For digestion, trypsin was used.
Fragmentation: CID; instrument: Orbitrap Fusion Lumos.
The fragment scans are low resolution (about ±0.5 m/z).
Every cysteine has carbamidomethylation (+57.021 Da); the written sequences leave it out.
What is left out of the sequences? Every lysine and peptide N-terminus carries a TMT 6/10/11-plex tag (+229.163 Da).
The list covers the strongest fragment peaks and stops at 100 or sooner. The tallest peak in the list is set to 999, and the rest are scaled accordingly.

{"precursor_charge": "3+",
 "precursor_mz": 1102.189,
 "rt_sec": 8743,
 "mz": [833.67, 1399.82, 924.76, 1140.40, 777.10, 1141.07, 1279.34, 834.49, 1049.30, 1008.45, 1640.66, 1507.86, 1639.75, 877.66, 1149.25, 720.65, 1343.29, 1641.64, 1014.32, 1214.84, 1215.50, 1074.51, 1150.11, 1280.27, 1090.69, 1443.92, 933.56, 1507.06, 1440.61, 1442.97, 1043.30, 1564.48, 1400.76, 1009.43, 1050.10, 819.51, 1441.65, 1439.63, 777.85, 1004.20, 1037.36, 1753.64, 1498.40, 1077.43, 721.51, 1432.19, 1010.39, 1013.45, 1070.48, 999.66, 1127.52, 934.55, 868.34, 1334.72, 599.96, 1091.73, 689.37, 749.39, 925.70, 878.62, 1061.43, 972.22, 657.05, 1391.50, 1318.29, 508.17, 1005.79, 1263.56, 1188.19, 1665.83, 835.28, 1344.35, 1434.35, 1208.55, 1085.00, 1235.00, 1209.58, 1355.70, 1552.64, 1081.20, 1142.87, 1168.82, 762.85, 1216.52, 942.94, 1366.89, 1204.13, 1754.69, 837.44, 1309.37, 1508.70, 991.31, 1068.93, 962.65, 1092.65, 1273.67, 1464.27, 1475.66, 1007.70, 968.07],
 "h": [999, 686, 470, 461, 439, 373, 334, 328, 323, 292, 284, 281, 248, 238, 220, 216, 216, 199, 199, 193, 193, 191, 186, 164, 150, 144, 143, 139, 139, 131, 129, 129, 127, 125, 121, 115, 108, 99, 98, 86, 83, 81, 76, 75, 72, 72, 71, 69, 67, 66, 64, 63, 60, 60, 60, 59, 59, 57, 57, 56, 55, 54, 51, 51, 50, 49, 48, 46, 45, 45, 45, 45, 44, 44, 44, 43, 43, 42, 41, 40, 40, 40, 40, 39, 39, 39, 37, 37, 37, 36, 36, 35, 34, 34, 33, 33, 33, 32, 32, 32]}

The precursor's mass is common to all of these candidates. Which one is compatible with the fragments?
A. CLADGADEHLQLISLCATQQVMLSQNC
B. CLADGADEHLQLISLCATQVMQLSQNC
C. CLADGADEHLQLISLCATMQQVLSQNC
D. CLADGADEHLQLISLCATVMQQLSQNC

Selected: D, CLADGADEHLQLISLCATVMQQLSQNC.

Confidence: confident, 99%
Annotation: 508.17 is y4, 749.39 is y6, 1008.45 is y8, 1208.55 is y10, 1639.75 is y14, 689.37 is b4, 1061.43 is b8, 720.65 is b11^2+, 777.10 is b12^2+, 1665.83 is b13, 833.67 is b13^2+, 933.56 is b15^2+, 1049.30 is b17^2+, 1149.25 is b19^2+, 1214.84 is b20^2+, 1442.97 is b24^2+, 1507.06 is b25^2+, 1090.69 is b18-H2O^2+, 1140.40 is b19-H2O^2+, 1439.63 is y12 or b11, 1009.43 is y8 isotope, 1209.58 is y10 isotope, 1640.66 is y14 isotope